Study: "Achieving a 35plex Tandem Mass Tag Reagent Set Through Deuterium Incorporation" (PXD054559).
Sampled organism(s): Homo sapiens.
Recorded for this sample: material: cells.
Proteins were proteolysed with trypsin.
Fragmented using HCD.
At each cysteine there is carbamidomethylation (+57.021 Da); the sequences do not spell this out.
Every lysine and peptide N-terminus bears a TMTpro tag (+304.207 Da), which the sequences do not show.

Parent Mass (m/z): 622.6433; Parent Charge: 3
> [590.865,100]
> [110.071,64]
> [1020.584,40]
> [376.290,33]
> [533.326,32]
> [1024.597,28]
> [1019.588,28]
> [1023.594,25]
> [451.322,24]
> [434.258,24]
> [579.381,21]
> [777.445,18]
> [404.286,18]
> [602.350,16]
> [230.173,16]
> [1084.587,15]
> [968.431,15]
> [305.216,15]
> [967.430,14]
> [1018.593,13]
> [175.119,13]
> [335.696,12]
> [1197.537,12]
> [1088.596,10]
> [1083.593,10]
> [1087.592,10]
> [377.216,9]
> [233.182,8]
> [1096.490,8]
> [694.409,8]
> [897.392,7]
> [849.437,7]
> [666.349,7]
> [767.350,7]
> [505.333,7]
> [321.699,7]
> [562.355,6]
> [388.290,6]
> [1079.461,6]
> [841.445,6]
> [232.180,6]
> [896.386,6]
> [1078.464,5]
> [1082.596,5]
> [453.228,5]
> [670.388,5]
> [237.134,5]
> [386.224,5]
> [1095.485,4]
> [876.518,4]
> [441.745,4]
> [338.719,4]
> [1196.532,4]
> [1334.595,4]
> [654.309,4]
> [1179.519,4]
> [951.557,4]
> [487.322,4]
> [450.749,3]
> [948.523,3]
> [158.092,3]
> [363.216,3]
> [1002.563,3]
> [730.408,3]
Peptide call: EVHTQAENAEFMR [99%]
Mods: only the fixed ones; Intensity explained: 31%; Bonds covered: 9 of 12; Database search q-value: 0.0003; Source protein: Heme oxygenase 1 (HMOX1, P09601); Position in protein: 23-35; Taxon: Homo sapiens; Observed mass: 1864.908 Da; Order taken from the database: N8-E10, F11-M12
Marked peaks: imm. H (110.071); y1-NH3 (158.092); y1 (175.119); whole tag (305.216); b3++ (335.696); b4-H2O++ (377.216); b4++ (386.224); b1 (434.258); y3 (453.228); a2 (505.333); b2 (533.326); b3 (670.388); y6 (767.350); y7 (896.386); y8 (967.430); y8 isotope (968.431); y9-NH3 (1078.464); y9-NH3 isotope (1079.461); y9 (1095.485); y10-NH3 (1179.519); y10 (1196.532)